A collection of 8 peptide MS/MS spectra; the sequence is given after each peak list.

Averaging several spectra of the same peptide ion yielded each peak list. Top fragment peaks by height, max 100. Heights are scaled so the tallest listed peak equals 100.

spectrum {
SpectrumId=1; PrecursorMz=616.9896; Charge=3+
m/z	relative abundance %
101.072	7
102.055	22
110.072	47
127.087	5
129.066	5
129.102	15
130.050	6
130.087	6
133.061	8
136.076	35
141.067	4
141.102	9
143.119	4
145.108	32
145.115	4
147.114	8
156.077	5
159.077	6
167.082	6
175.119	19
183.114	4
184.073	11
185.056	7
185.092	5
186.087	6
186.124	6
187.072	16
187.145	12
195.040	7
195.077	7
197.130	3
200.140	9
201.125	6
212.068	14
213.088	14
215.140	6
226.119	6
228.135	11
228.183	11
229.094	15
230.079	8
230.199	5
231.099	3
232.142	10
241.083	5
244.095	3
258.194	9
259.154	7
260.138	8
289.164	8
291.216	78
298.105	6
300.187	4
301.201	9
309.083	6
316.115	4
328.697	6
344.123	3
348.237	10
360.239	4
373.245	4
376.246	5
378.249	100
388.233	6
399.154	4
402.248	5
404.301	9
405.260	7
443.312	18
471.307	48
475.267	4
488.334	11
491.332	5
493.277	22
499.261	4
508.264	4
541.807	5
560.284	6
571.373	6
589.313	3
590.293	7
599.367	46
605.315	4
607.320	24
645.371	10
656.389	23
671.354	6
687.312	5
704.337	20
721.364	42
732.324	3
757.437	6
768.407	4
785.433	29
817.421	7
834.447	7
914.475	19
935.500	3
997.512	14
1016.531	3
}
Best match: (+144.10)-INVQGEETLNNDSK(+144.10)
Confidence in the match: 0.99
Close rivals: none close
Matched intensity: 62%
Backbone bonds with an ion: 12 of 13
Matched peaks: 378.249 y2; 291.216 y1; 471.307 b3; 599.367 b4; 721.364 y5; 145.108 cleaved tag; 785.433 b6; 607.320 y4; 656.389 b5; 493.277 y3; 102.055 immonium E; 704.337 y5-17; 914.475 b7; 443.312 a3; 187.072 internal GE; 229.094 internal NN; 997.512 b8-18; 213.088 internal ET-18; 187.145 internal TL-28; 228.135 internal VQ; 200.140 internal VQ-28; 258.194 b1; 230.079 internal ND; 834.447 y6; 101.072 immonium Q; 590.293 y4-17; 817.421 y6-17; 186.087 internal QG; 571.373 a4; 215.140 internal TL; 298.105 internal GEE-18; 757.437 a6; 159.077 internal GE-28; 230.199 a1; 360.239 y2-18; 316.115 internal GEE; 768.407 b6-17; 475.267 y3-18; 935.500 y7; 197.130 internal TL-18; 231.099 internal ET; 344.123 internal NND; 589.313 y4-18

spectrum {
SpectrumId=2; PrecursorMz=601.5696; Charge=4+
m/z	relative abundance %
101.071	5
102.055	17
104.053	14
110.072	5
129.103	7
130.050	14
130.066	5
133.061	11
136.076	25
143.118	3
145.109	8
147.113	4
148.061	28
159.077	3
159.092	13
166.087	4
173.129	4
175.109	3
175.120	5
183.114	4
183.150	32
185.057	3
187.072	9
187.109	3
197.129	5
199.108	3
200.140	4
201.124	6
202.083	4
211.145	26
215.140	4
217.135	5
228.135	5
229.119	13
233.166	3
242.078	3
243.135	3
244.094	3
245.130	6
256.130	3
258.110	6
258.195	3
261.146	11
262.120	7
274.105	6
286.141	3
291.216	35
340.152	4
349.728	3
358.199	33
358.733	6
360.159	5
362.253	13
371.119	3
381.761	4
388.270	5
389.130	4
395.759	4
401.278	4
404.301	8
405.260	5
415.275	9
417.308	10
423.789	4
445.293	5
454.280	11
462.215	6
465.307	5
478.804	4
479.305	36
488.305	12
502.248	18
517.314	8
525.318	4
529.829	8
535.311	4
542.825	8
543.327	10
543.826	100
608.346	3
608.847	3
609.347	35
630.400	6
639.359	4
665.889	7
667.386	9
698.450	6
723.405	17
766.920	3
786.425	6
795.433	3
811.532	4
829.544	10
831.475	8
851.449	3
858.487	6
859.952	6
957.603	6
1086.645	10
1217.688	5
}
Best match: (+144.10)-K(+144.10)PTTIQEMIDSGEIDVPLE
Confidence in the match: 0.99
Close rivals: none close
Matched intensity: 60%
Backbone bonds with an ion: 14 of 18
Matched peaks: 543.826 b7^2; 479.305 b6^2; 609.347 b8^2; 358.199 y3; 183.150 internal PL-28; 148.061 y1; 211.145 internal PL; 102.055 immonium E; 723.405 b10^2; 104.053 immonium M; 130.050 y1-18; 229.119 internal ID; 261.146 y2; 417.308 b1; 829.544 b5; 1086.645 b7; 187.072 internal GE; 415.275 b5^2; 145.109 cleaved tag; 665.889 b9^2; 859.952 b13^2; 786.425 b12-18^2; 245.130 internal MI; 358.733 b4^2; 698.450 b4-18; 957.603 b6; 201.124 internal ID-28; 274.105 internal SGE; 258.110 internal QE; 197.129 internal VP; 101.071 immonium Q; 1217.688 b8; 360.159 internal MID; 217.135 internal MI-28; 811.532 b5-18; 215.140 internal TI; 389.130 internal DSGE; 535.311 b7-17^2; 243.135 y2-18; 159.077 internal GE-28; 766.920 b11^2; 349.728 b4-18^2; 199.108 internal PT; 795.433 b12^2

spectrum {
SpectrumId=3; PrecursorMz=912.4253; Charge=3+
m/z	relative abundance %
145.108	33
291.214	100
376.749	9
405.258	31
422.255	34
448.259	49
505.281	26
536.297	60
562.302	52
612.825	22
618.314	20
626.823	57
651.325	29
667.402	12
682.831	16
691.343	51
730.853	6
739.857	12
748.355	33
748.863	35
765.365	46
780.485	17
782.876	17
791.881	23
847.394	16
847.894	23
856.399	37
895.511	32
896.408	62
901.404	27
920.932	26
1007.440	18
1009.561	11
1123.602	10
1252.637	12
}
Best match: (+144.10)-K(+144.10)SYLDNNEENSEQMNDNMK(+144.10)
Confidence in the match: 0.99
Close rivals: none close
Matched intensity: 82%
Backbone bonds with an ion: 15 of 18
Matched peaks: 291.214 y1; 896.408 y6; 536.297 y3; 626.823 b8^2; 562.302 b7^2; 691.343 b9^2; 448.259 b5^2; 765.365 y5; 856.399 b12^2; 422.255 y2; 145.108 cleaved tag; 895.511 b5; 651.325 y4; 505.281 b6^2; 791.881 b11^2; 847.894 b12-17^2; 618.314 b8-17^2; 1007.440 y7-17; 782.876 b11-18^2; 780.485 b4; 847.394 b12-18^2; 682.831 b9-17^2; 1252.637 b8; 739.857 b10-17^2; 667.402 b3; 1009.561 b6; 1123.602 b7

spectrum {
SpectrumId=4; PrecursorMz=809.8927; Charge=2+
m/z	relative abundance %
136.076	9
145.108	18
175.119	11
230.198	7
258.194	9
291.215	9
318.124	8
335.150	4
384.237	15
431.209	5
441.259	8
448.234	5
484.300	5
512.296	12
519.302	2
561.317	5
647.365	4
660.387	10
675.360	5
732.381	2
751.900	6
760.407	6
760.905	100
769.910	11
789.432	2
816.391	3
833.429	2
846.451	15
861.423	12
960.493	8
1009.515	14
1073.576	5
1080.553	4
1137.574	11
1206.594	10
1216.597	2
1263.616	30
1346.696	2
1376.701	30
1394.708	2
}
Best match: (+144.10)-LGS(+79.97)GAYGEVLLC(+57.02)R
Confidence in the match: 0.99
Close rivals: none close
Matched intensity: 81%
Backbone bonds with an ion: 11 of 12
Matched peaks: 760.905 precursor-98^2; 1263.616 y12-98; 145.108 cleaved tag; 384.237 b3-98; 846.451 y7; 1009.515 y8; 512.296 b5-98; 861.423 b8-98; 1137.574 y10; 175.119 y1; 1206.594 y11-98; 660.387 y5; 136.076 immonium Y; 258.194 b1; 960.493 b9-98; 441.259 b4-98; 318.124 y2-17; 230.198 a1; 561.317 y4; 448.234 y3; 675.360 b6-98; 431.209 y3-17; 1073.576 b10-98; 335.150 y2; 1080.553 y9; 789.432 y6; 732.381 b7-98; 1346.696 b12-98

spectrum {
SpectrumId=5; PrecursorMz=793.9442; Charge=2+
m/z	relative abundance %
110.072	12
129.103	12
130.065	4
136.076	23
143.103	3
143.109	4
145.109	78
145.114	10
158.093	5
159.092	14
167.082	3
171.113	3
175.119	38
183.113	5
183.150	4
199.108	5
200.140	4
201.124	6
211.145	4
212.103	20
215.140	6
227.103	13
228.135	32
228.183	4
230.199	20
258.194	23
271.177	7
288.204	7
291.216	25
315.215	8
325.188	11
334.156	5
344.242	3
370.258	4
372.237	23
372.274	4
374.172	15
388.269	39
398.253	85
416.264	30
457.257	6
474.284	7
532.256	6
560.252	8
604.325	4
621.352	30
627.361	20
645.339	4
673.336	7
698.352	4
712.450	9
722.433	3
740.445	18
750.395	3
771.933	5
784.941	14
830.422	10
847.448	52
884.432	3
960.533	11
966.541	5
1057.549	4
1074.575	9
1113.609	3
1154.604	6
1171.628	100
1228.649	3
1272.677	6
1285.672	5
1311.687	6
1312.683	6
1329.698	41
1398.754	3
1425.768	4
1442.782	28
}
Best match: (+144.10)-IGTPNLPEFWLR
Confidence in the match: 0.99
Close rivals: none close
Matched intensity: 80%
Backbone bonds with an ion: 11 of 11
Matched peaks: 1171.628 y9; 398.253 b3-18; 145.109 cleaved tag; 847.448 y6; 1329.698 y11; 388.269 a3; 175.119 y1; 228.135 internal NL; 621.352 y4; 416.264 b3; 258.194 b1; 627.361 b5; 230.199 a1; 212.103 internal PN; 740.445 b6; 374.172 internal PEF; 784.941 precursor-18^2; 159.092 immonium W; 227.103 internal PE; 325.188 internal PNL; 960.533 y7; 830.422 y6-17; 1074.575 y8; 712.450 a6; 315.215 b2; 560.252 internal PEFW; 474.284 y3; 271.177 y2-17; 288.204 y2; 673.336 internal PEFWL; 1154.604 y9-17; 1272.677 y10; 457.257 y3-17; 1312.683 y11-17; 1311.687 y11-18; 334.156 internal FW; 199.108 internal TP; 158.093 y1-17; 966.541 b8; 183.150 internal LP-28; 698.352 internal PNLPEF; 200.140 internal NL-28; 1057.549 y8-17; 604.325 y4-17; 211.145 internal LP; 750.395 y5; 1113.609 b9; 722.433 b6-18; 171.113 internal TP-28

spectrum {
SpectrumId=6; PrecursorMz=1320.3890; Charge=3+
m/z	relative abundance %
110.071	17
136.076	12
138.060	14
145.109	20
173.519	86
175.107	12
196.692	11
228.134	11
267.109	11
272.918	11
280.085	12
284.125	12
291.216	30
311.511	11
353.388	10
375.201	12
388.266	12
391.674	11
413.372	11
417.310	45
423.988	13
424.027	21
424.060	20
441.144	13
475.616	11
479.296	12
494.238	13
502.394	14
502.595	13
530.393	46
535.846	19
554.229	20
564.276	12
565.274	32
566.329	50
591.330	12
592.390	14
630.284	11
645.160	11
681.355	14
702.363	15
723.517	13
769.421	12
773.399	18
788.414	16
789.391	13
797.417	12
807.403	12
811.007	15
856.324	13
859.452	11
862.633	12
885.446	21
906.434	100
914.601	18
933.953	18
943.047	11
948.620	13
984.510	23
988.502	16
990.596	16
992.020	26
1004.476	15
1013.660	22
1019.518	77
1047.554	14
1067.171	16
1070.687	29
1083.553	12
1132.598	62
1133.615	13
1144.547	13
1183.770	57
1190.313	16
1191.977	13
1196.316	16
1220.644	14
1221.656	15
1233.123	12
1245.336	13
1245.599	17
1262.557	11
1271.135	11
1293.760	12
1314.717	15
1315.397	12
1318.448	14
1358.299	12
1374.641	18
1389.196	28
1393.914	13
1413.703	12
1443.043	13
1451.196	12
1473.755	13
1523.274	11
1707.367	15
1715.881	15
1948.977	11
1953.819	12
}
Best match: (+144.10)-K(+144.10)IPTSVVGIPLTGSNNLIHELIETC(+57.02)VGFDSSTK(+144.10)
Confidence in the match: 0.99
Close rivals: none close
Matched intensity: 33%
Backbone bonds with an ion: 19 of 32
Matched peaks: 1183.770 b9; 566.329 y4; 530.393 b2; 417.310 b1; 291.216 y1; 1070.687 b8; 984.510 y8; 1013.660 b7; 885.446 y7; 145.109 cleaved tag; 535.846 b8^2; 914.601 b6; 1374.641 y11; 933.953 y15^2; 110.071 immonium H; 1245.599 y10; 990.596 b17^2; 811.007 b14-18^2; 1314.717 precursor-17^3; 681.355 y5; 502.394 a2; 592.390 b9^2; 1144.547 y9; 1473.755 y26^2; 1393.914 b11; 479.296 y3; 1233.123 y21^2; 1523.274 y27^2

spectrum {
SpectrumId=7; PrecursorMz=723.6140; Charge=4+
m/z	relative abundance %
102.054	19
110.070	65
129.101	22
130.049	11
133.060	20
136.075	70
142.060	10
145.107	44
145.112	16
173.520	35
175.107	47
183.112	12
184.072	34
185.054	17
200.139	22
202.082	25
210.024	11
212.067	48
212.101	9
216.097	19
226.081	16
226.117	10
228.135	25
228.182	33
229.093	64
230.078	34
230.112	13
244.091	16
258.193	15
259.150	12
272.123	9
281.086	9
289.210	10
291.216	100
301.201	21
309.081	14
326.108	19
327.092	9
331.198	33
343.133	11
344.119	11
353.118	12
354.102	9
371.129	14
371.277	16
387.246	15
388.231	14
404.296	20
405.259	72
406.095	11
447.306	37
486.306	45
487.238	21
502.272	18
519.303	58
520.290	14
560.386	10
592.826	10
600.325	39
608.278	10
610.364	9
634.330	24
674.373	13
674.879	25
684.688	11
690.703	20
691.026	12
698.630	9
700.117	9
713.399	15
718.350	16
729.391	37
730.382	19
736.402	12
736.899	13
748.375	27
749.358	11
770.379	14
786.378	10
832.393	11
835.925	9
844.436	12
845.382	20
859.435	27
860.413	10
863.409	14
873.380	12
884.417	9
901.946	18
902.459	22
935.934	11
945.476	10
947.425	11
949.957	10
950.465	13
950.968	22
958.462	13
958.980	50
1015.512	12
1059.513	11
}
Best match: (+144.10)-LLDENELNNK(+144.10)TDDNINNDNNK(+144.10)
Confidence in the match: 0.99
Close rivals: none close
Matched intensity: 34%
Backbone bonds with an ion: 14 of 20
Matched peaks: 291.216 y1; 405.259 y2; 519.303 y3; 958.980 b14^2; 486.306 b3; 145.107 cleaved tag; 729.391 b5; 748.375 y5; 634.330 y4; 902.459 b13^2+i; 950.968 b14-17^2+i; 845.382 y6-17; 102.054 immonium E; 901.946 b13^2; 502.272 y3-17; 371.277 b2; 258.193 b1; 387.246 y2-18; 388.231 y2-17; 950.465 b14-17^2; 736.899 b10^2+i; 958.462 y7-17; 844.436 b12^2; 736.402 b10^2; 1015.512 b15^2; 344.119 internal NND; 835.925 b12-17^2

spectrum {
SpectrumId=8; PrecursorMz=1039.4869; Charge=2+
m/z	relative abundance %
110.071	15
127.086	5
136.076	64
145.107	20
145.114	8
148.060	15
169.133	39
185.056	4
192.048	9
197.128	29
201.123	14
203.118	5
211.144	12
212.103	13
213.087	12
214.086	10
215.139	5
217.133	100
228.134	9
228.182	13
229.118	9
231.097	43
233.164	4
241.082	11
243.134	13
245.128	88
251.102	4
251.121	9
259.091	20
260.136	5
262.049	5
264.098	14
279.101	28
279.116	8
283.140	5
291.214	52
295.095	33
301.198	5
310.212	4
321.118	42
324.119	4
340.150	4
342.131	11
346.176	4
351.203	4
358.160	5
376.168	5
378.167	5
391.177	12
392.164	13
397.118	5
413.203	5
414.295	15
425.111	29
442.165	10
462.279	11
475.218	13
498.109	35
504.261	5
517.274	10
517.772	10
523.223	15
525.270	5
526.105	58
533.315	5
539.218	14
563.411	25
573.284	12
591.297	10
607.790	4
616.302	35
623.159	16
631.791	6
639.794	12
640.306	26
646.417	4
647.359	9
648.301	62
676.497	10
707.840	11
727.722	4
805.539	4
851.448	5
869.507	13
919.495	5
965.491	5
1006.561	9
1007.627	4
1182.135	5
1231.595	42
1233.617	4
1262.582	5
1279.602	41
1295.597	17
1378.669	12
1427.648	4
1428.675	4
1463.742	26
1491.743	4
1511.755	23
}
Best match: (+144.10)-LRPYMNNMDFIPFM(+15.99)E
Confidence in the match: 0.95
Close rivals: none close
Matched intensity: 21%
Backbone bonds with an ion: 8 of 14
Matched peaks: 136.076 immonium Y; 231.097 y2-64; 1279.602 b9; 295.095 y2; 640.306 b9^2; 145.107 cleaved tag; 414.295 b2; 148.060 y1; 539.218 y4; 475.218 y4-64; 442.165 y3; 517.772 b7^2+i; 517.274 b7^2; 631.791 b9-17^2; 378.167 y3-64; 1262.582 b9-17; 919.495 b6

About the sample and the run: The sample originates from Plasmodium falciparum. For these spectra the fragmentation method was HCD.